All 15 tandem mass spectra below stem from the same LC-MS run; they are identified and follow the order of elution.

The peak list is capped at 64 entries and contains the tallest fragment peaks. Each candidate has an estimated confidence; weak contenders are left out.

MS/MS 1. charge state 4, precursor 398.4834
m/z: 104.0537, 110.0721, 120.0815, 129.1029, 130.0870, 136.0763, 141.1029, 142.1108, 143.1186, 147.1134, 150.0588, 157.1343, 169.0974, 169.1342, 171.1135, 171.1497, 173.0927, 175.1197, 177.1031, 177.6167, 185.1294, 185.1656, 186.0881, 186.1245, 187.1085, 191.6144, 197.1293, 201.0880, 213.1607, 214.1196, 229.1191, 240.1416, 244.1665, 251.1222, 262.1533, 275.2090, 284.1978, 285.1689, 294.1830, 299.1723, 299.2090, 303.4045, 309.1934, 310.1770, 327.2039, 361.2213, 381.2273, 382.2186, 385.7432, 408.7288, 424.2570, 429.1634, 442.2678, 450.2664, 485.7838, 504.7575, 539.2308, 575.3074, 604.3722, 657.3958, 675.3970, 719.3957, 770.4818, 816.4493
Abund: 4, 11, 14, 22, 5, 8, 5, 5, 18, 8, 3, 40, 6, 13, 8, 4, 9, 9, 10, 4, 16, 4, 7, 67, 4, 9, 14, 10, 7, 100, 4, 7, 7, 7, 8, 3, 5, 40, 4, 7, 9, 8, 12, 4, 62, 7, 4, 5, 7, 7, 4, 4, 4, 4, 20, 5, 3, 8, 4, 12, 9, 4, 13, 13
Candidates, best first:
* RQPPPVVPDSEIKK isolated at M+1: 99%
Elemental formula: C71H120N20O21; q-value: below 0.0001; Species: Drosophila melanogaster
Identified fragments: b2 = 285.1689; y1-H2O = 129.1029; y7 = 816.4493; b3++ = 191.6144; b6 = 675.3970; y1 = 147.1134; y7++ = 408.7288; b4++ = 240.1416; b3 = 382.2186; y1-NH3 = 130.0870; y6 = 719.3957; y5 = 604.3722; y2 = 275.2090

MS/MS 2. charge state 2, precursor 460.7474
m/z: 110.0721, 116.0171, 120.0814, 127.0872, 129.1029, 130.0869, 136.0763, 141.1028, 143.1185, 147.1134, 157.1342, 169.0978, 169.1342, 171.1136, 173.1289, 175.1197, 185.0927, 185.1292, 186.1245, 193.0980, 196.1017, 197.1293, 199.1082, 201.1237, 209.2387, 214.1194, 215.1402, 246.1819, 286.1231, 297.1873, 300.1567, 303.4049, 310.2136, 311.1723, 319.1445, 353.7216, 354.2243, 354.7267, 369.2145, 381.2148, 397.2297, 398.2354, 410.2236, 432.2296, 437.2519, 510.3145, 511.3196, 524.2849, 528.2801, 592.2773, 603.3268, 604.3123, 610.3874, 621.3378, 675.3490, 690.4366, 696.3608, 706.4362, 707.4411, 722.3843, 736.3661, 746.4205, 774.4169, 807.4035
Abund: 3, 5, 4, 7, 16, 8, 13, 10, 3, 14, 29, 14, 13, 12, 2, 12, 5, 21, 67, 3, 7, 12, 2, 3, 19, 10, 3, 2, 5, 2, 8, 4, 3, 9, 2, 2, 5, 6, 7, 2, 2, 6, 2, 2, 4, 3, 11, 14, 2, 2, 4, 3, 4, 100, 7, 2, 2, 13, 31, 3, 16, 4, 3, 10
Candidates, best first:
* LADPSYVR: 99%
Elemental formula: C41H65N11O13; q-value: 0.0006; Species: Drosophila melanogaster; Termini: one end was not made by the enzyme
Identified fragments: y5 = 621.3378; a2 = 157.1342; b2 = 185.1292; y6 = 736.3661; y4 = 524.2849; imm Y = 136.0763; y1 = 175.1197; y7 = 807.4035; y5++ = 311.1723; b3 = 300.1567; y5-H2O = 603.3268; y3 = 437.2519; y5-NH3 = 604.3123

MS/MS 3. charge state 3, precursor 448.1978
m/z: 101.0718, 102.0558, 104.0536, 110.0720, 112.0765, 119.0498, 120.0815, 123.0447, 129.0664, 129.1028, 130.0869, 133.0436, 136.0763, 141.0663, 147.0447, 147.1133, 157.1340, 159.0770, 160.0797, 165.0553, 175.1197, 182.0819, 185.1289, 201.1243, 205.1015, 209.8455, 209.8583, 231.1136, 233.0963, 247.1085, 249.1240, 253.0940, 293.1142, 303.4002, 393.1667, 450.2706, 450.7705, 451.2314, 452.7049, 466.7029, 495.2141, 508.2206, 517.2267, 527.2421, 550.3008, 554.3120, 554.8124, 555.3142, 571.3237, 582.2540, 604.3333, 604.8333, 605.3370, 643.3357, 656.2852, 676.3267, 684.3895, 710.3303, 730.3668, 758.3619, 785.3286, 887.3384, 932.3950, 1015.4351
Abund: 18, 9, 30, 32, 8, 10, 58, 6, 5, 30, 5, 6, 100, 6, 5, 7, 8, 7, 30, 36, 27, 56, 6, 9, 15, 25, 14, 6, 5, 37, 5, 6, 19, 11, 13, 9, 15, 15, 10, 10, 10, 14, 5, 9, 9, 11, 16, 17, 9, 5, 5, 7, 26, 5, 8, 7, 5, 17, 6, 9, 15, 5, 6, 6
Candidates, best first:
* KTC[Carbamidomethyl]HEEFTQY: 99%
Elemental formula: C58H83N15O20S; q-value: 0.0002; Termini: one end was not made by the enzyme
Identified fragments: imm Y = 136.0763; imm F = 120.0815; y1 = 182.0819; imm H = 110.0720; y2-NH3 = 293.1142; imm Q = 101.0718; b6 = 785.3286; b8-H2O++ = 508.2206; b6++ = 393.1667; b7++ = 466.7029; imm E = 102.0558; b4 = 527.2421; b5 = 656.2852; b7 = 932.3950; imm C(cam) = 133.0436; b8-H2O = 1015.4351; b8++ = 517.2267

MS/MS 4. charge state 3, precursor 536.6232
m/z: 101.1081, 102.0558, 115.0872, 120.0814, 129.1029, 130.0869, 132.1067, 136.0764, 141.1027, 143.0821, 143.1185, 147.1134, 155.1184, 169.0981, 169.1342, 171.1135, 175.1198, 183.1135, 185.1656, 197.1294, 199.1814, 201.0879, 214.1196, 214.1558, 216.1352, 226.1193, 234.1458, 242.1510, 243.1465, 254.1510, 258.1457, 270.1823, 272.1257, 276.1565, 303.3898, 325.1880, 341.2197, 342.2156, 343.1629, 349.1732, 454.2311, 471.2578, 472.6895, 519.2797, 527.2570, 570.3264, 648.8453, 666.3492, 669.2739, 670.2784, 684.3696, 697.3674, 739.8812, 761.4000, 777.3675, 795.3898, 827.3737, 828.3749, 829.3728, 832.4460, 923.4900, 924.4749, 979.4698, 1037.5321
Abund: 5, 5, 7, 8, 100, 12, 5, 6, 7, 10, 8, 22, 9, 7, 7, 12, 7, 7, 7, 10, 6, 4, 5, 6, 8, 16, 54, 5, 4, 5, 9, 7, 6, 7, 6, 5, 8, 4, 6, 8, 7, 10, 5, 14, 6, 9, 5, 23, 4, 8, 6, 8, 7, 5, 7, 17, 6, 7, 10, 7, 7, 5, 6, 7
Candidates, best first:
* KAAAEVNKEFGLDSK isolated at M+1: 99%
Elemental formula: C70H115N19O24; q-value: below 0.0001; Species: Drosophila melanogaster
Identified fragments: y1-H2O = 129.1029; y2 = 234.1458; y6 = 666.3492; y1 = 147.1134; y7 = 795.3898; y5 = 519.2797; GL internal = 171.1135; y1-NH3 = 130.0869; AA internal = 143.0821; b5 = 471.2578; b6 = 570.3264; KE internal = 258.1457; y2-H2O = 216.1352; imm F = 120.0814; y3 = 349.1732; GL-CO internal = 143.1185; b5-NH3 = 454.2311; b2-NH3 = 183.1135; AA-CO internal = 115.0872; y14++ = 739.8812; y9 = 1037.5321; y8 = 923.4900; b7 = 684.3696; AAE internal = 272.1257; EVN internal = 343.1629; b3-NH3 = 254.1510; imm E = 102.0558; VN internal = 214.1196; b9-NH3 = 924.4749; a1 = 101.1081; b4-NH3 = 325.1880; AE internal = 201.0879; b4 = 342.2156; NK internal = 243.1465

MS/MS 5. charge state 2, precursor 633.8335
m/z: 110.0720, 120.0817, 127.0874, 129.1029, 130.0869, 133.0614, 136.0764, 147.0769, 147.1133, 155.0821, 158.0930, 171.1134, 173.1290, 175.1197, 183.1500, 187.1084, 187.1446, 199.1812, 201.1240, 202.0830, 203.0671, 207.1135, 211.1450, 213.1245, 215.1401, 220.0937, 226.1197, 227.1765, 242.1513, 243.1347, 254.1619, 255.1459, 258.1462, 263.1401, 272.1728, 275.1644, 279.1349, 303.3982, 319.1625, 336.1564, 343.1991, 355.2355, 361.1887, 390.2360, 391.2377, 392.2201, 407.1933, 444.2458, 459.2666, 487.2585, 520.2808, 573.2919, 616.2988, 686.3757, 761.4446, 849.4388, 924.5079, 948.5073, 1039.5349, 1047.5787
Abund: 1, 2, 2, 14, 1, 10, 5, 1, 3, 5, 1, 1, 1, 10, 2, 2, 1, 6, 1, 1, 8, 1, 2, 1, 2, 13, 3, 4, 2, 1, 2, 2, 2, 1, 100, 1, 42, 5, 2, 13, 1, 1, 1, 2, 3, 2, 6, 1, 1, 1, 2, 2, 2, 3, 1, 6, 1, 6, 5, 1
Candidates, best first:
* VSEKELYVVSN: 99%
Elemental formula: C56H91N13O20; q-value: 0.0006; Species: Drosophila melanogaster; Termini: one end was not made by the enzyme
Identified fragments: y2 = 220.0937; y1 = 133.0614; y2-NH3 = 203.0671; b8 = 948.5073; b7 = 849.4388; imm Y = 136.0764; b6 = 686.3757; b2 = 187.1084; b5 = 573.2919; y3 = 319.1625; y2-H2O = 202.0830; b9 = 1047.5787; b4 = 444.2458

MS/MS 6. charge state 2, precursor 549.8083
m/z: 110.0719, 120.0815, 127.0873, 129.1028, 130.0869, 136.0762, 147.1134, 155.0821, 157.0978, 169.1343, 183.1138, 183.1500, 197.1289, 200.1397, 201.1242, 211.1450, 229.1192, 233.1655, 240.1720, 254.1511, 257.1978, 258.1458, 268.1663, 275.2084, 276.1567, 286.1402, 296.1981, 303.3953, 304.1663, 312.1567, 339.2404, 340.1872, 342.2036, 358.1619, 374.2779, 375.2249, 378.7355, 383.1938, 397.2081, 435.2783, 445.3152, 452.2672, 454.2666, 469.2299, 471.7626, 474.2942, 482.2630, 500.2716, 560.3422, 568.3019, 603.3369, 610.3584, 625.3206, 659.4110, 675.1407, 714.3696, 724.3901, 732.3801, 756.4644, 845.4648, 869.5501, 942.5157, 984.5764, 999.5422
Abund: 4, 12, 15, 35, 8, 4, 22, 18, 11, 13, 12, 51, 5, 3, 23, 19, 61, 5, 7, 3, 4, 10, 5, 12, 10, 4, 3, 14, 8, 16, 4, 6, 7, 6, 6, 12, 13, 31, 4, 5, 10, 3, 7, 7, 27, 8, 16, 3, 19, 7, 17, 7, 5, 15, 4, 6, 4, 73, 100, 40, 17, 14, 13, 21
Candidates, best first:
* VGPIEEVVEK: 99%
Elemental formula: C49H83N11O17; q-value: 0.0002; Termini: one end was not made by the enzyme
Identified fragments: y6 = 732.3801; y7 = 845.4648; a2 = 129.1028; y8++ = 471.7626; y1 = 147.1134; y9 = 999.5422; y5 = 603.3369; y8 = 942.5157; y3 = 375.2249; b2 = 157.0978; y2 = 276.1567; y2-H2O = 258.1458; y1-NH3 = 130.0869; y4 = 474.2942; PIEE internal = 469.2299; PIEEV internal = 568.3019; y6-H2O = 714.3696; PIE internal = 340.1872; EEV internal = 358.1619; GPI internal = 268.1663; b6 = 625.3206; GPIE internal = 397.2081; b7 = 724.3901; b3 = 254.1511; y9++ = 500.2716

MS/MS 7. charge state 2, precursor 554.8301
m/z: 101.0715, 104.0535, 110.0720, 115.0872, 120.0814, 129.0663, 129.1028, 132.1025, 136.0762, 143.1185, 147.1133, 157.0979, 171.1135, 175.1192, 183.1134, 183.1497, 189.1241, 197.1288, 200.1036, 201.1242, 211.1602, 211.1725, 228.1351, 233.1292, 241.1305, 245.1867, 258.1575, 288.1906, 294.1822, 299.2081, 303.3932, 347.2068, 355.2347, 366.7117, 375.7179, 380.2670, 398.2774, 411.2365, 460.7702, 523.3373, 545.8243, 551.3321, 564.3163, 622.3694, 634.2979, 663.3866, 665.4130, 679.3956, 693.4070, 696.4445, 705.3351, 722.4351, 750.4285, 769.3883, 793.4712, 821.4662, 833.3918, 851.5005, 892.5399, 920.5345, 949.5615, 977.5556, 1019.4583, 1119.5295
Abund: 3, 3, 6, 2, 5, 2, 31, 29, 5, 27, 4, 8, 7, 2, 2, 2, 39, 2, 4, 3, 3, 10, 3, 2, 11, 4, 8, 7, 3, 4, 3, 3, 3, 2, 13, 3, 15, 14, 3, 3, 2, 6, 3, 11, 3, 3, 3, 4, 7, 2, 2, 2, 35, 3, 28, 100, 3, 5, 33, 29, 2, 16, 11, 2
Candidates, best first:
* TRPPVAAGAVGL: 99%
Elemental formula: C49H85N15O14; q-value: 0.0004; Species: Drosophila melanogaster; Termini: one end was not made by the enzyme
Identified fragments: b9 = 821.4662; y2 = 189.1241; b8 = 750.4285; a10 = 892.5399; VG-CO internal = 129.1028; y1 = 132.1025; b10 = 920.5345; a9 = 793.4712; b11 = 977.5556; b9++ = 411.2365; b8++ = 375.7179; b2-NH3 = 241.1305; b6 = 622.3694; VG internal = 157.0979; b2 = 258.1575; y2-H2O = 171.1135; b7 = 693.4070; y3 = 288.1906; b5 = 551.3321; y10 = 851.5005; AAG internal = 200.1036; a7 = 665.4130; b7++ = 347.2068; GAV internal = 228.1351; a5 = 523.3373; AG-CO internal = 101.0715; PPV internal = 294.1822; b10++ = 460.7702; AG internal = 129.0663; b8-H2O++ = 366.7117; prec-H2O++ = 545.8243; a11 = 949.5615; PV internal = 197.1288; a8 = 722.4351

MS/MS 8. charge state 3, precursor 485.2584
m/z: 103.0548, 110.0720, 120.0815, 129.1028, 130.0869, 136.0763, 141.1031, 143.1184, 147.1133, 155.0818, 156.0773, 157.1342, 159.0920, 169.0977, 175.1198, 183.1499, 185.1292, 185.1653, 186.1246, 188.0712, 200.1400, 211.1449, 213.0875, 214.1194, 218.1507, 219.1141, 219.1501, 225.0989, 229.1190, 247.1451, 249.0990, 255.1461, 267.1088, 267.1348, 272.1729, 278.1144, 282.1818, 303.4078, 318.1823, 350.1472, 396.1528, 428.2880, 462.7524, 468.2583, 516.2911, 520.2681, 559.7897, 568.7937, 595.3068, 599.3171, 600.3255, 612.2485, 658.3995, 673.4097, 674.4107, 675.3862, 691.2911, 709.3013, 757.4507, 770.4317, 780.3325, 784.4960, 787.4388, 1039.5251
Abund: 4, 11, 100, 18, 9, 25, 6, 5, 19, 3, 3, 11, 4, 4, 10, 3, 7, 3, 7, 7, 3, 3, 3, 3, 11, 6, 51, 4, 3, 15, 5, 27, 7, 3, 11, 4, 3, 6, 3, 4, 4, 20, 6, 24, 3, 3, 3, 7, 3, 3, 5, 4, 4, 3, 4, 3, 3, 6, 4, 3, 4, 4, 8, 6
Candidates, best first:
* FVAPN[Deamidated]HEMVPLAK: 99%
Elemental formula: C67H104N16O18S; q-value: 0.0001; Species: Drosophila melanogaster
Identified fragments: imm F = 120.0815; a2 = 219.1501; y4 = 428.2880; y1 = 147.1133; y1-H2O = 129.1028; b2 = 247.1451; y2 = 218.1507; imm H = 110.0720; LA-CO internal = 157.1342; y1-NH3 = 130.0869; y7 = 787.4388; y10++ = 568.7937; LA internal = 185.1292; HE internal = 267.1088; PN[Deamidated]HEMV internal = 709.3013; AP-CO internal = 141.1031; y8++ = 462.7524; y9 = 1039.5251; HE-H2O internal = 249.0990; y6 = 658.3995; AP internal = 169.0977; PN[Deamidated]H internal = 350.1472; PLA internal = 282.1818; PL-CO internal = 183.1499; y10-H2O++ = 559.7897; PN[Deamidated] internal = 213.0875; y9++ = 520.2681; PL internal = 211.1449; y11-H2O++ = 595.3068; b3 = 318.1823; y2-H2O = 200.1400

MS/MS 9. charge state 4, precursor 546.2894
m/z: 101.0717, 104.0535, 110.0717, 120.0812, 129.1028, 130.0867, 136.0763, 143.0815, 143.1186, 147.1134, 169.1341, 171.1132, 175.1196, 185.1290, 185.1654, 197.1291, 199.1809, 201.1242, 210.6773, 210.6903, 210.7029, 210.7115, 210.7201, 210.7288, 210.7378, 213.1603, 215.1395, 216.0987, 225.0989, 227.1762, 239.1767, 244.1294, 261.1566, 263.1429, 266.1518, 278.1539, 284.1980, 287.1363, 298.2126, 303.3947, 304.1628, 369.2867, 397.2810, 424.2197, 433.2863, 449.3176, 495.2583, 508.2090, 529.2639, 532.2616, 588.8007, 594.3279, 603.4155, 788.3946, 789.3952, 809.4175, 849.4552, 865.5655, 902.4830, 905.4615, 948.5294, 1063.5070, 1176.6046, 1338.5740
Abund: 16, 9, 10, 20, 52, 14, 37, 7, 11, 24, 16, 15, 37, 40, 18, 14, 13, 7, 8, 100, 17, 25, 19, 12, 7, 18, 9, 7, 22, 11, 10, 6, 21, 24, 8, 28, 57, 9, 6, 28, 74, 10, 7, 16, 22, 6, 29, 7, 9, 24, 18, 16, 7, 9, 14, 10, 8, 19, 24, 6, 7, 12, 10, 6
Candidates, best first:
* SHWDRGPLNIPVSQVAYNK isolated at M+1: 99%
Elemental formula: C98H149N29O28; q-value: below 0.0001
Identified fragments: y1-H2O = 129.1028; imm Y = 136.0763; y4 = 495.2583; b9++ = 532.2616; y1 = 147.1134; b2 = 225.0989; y2 = 261.1566; b10++ = 588.8007; imm Q = 101.0717; y3 = 424.2197; y5 = 594.3279; y1-NH3 = 130.0867; b9 = 1063.5070; b10 = 1176.6046; imm H = 110.0717; y7 = 809.4175; y2-NH3 = 244.1294

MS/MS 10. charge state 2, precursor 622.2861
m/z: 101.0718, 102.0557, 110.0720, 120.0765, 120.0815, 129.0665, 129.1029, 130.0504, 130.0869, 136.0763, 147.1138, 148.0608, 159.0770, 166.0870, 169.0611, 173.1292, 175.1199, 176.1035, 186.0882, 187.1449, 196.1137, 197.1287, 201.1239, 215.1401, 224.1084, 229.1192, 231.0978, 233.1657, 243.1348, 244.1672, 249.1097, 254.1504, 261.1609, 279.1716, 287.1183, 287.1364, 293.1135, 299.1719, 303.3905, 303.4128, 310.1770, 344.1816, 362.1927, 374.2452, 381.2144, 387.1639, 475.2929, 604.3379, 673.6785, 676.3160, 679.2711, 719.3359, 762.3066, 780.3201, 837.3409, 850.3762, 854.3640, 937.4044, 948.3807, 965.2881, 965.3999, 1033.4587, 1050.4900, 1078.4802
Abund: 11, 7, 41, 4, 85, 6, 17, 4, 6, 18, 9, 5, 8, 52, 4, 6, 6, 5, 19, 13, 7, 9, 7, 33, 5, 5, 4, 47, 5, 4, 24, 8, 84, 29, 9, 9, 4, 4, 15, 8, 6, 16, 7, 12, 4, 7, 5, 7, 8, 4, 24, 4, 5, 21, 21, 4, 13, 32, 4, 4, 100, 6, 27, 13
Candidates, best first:
* DDRYETGQLF: 99%
Elemental formula: C54H78N14O20; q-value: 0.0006; Species: Drosophila melanogaster; Termini: one end was not made by the enzyme
Identified fragments: b8 = 965.3999; imm F = 120.0815; y2-H2O = 261.1609; y1 = 166.0870; a8 = 937.4044; y2 = 279.1716; a9 = 1050.4900; b5 = 679.2711; b7 = 837.3409; b6 = 780.3201; imm Y = 136.0763; b9 = 1078.4802; imm Q = 101.0718; TGQ internal = 287.1364; b3 = 387.1639; imm E = 102.0557; b6-H2O = 762.3066; GQL internal = 299.1719; b8-NH3 = 948.3807

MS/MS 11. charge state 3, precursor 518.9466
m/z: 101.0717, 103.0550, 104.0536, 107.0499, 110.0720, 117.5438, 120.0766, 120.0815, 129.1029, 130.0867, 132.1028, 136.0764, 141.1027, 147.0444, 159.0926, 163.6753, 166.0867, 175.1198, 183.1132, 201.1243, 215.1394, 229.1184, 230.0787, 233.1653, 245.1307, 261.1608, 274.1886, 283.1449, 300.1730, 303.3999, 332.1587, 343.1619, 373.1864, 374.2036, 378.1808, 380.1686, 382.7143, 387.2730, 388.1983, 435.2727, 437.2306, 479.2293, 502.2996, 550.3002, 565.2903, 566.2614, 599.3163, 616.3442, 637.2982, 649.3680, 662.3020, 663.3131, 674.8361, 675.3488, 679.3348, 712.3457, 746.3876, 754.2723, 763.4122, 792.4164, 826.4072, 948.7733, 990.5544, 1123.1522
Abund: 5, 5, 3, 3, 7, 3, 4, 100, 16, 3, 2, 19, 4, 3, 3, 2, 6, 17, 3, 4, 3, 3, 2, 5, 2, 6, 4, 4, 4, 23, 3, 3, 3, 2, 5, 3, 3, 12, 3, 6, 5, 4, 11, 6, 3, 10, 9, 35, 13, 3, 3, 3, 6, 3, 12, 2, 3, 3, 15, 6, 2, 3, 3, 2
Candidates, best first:
* LWHQNLFNDLVR: 99%
Elemental formula: C72H107N21O18; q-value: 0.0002; Species: Drosophila melanogaster; Termini: one end was not made by the enzyme
Identified fragments: imm F = 120.0815; y5 = 616.3442; y1 = 175.1198; y6 = 763.4122; b5 = 679.3348; y3 = 387.2730; y4 = 502.2996; y5-NH3 = 599.3163; imm H = 110.0720; LF internal = 261.1608; b6 = 792.4164; imm Q = 101.0717; LF-CO internal = 233.1653; b3 = 437.2306; y2 = 274.1886; DL-CO internal = 201.1243; b2 = 300.1730; DL internal = 229.1184; NDL internal = 343.1619; imm W = 159.0926; b4 = 565.2903; b5-NH3 = 662.3020; HQN internal = 380.1686; y6-NH3 = 746.3876; b6-NH3++ = 388.1983; ND internal = 230.0787

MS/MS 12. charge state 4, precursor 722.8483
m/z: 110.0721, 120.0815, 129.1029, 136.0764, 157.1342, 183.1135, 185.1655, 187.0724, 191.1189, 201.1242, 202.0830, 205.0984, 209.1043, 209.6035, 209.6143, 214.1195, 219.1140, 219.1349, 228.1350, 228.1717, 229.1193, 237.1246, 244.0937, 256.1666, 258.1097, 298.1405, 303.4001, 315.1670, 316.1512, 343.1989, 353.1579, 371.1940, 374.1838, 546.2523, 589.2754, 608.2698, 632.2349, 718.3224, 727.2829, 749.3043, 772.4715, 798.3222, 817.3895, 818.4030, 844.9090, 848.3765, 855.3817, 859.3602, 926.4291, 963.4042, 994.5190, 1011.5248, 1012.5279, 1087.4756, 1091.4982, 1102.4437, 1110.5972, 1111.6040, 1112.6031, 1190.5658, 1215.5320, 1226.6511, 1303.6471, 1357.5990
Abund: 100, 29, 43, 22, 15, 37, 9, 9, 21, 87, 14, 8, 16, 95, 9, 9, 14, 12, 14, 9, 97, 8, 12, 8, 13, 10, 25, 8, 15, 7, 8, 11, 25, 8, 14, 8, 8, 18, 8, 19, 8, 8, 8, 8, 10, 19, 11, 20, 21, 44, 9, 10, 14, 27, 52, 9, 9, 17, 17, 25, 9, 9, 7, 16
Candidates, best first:
* IDLSYDHENLGADAALVKDVC[Carbamidomethyl]SGAHAF: 90%
Elemental formula: C125H190N34O43S; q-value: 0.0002; Termini: one end was not made by the enzyme
Identified fragments: imm H = 110.0721; b2 = 229.1193; a2 = 201.1242; y10 = 1091.4982; y9 = 963.4042; imm F = 120.0815; b9 = 1087.4756; y3 = 374.1838; y11 = 1190.5658; imm Y = 136.0764; y7 = 749.3043; y8 = 848.3765; AH internal = 209.1043; DLS internal = 316.1512; y6 = 589.2754; NL internal = 228.1350; y2-H2O = 219.1140; ADA internal = 258.1097; EN internal = 244.0937; DAAL internal = 371.1940; DLS-H2O internal = 298.1405; y17++ = 844.9090; VK internal = 228.1717; AD internal = 187.0724; y10++ = 546.2523; y2 = 237.1246; AAL internal = 256.1666; SGAH internal = 353.1579; y12 = 1303.6471; VKD internal = 343.1989

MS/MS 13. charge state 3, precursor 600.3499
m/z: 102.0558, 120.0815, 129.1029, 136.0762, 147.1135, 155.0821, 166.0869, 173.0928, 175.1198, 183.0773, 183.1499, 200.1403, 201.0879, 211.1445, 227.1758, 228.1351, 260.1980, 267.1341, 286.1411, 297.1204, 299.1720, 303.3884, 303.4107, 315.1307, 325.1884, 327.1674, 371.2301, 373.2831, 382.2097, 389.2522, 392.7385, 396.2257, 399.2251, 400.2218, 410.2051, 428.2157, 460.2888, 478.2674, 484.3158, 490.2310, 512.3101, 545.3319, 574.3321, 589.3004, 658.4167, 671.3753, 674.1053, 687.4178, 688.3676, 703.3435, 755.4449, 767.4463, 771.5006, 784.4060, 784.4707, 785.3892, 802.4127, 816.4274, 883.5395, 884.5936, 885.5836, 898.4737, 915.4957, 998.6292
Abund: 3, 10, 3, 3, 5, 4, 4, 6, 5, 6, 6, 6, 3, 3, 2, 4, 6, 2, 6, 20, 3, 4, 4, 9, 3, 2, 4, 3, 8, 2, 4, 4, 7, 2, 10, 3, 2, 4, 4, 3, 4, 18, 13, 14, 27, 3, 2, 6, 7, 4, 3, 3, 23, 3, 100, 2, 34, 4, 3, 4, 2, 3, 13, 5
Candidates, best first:
* VPAGTYVNIVPLNALTR isolated at M+1: 99%
Elemental formula: C82H136N22O23; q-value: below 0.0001; Species: Drosophila melanogaster
Identified fragments: y7 = 784.4707; b8 = 802.4127; b6 = 589.3004; y5 = 574.3321; b9 = 915.4957; b7 = 688.3676; PL-CO internal = 183.1499; y6 = 687.4178; NI-CO internal = 200.1403; y1 = 175.1198; PLNA internal = 396.2257; y7++ = 392.7385; NI internal = 228.1351; PL internal = 211.1445; b4 = 325.1884; b8-H2O = 784.4060; b9-NH3 = 898.4737; y7-NH3 = 767.4463; y8 = 883.5395; imm Y = 136.0762; LNA internal = 299.1720; PAGTY internal = 490.2310; PAGT internal = 327.1674; NALT internal = 400.2218; y4 = 460.2888; y3 = 389.2522; b8-NH3 = 785.3892

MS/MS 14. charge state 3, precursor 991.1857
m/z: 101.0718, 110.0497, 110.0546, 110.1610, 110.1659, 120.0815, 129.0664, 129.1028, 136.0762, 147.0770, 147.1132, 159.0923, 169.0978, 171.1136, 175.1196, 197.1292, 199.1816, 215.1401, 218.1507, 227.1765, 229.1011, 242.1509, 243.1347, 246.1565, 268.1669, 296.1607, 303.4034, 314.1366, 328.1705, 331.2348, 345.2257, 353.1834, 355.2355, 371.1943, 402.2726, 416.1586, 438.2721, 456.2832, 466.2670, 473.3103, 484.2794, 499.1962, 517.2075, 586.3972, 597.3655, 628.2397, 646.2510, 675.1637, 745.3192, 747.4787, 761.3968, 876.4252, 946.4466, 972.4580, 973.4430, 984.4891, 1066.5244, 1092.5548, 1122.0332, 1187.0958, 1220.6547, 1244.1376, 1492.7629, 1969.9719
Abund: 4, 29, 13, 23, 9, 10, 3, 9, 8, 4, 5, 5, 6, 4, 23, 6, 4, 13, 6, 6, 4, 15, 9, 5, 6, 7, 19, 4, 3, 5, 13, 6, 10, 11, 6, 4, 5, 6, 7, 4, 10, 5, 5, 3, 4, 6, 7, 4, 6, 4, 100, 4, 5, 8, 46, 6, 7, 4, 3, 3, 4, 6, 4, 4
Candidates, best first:
* ELAGILLQYPDTYGDVKDFEDIAALAK isolated at M+3: 95%
Elemental formula: C136H210N30O44; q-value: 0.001; Species: Drosophila melanogaster
Identified fragments: LAG internal = 242.1509; a2 = 215.1401; b4 = 371.1943; imm F = 120.0815; b5 = 484.2794; LLQ internal = 355.2355; y1-H2O = 129.1028; b2 = 243.1347; imm Y = 136.0762; b3-H2O = 296.1607; b5-H2O = 466.2670; y18++ = 984.4891; y4 = 402.2726; y2 = 218.1507; b4-H2O = 353.1834; y5-NH3 = 456.2832; y3 = 331.2348; y1 = 147.1132; imm Q = 101.0718; b6 = 597.3655; y10 = 1092.5548; y11 = 1220.6547; y5 = 473.3103; PDT internal = 314.1366; y6 = 586.3972

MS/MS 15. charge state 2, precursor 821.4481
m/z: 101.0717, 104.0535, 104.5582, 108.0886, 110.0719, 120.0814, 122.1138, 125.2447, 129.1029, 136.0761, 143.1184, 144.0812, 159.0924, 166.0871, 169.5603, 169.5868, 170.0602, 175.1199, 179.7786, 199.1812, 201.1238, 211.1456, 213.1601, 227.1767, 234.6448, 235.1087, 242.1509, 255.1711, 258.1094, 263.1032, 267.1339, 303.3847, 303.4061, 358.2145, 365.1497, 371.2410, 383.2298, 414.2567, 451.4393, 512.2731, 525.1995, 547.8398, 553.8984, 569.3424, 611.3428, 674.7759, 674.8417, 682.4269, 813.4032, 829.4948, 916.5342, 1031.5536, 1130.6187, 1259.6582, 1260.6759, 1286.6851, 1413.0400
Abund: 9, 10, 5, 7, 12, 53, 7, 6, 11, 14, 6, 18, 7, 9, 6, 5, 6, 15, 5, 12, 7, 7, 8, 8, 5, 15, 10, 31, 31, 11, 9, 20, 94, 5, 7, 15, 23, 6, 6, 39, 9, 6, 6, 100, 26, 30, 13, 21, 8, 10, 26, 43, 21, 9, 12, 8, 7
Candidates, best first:
* [Formyl]-LLQEVDSFIPTPVR: 90%
Elemental formula: C75H120N18O23; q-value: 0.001
Identified fragments: y5 = 569.3424; imm F = 120.0814; y9 = 1031.5536; b4 = 512.2731; QE internal = 258.1094; b2 = 255.1711; y8 = 916.5342; b5 = 611.3428; b3 = 383.2298; y6 = 682.4269; y10 = 1130.6187; y3 = 371.2410; y1 = 175.1199; SF internal = 235.1087; LQ internal = 242.1509; y7 = 829.4948; imm Q = 101.0717; y11 = 1259.6582; a2 = 227.1767; b7 = 813.4032; IP internal = 211.1456; FIP internal = 358.2145

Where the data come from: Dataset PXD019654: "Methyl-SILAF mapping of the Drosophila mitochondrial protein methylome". Species: Drosophila melanogaster. The peptides result from digestion with trypsin. The data were collected using HCD fragmentation.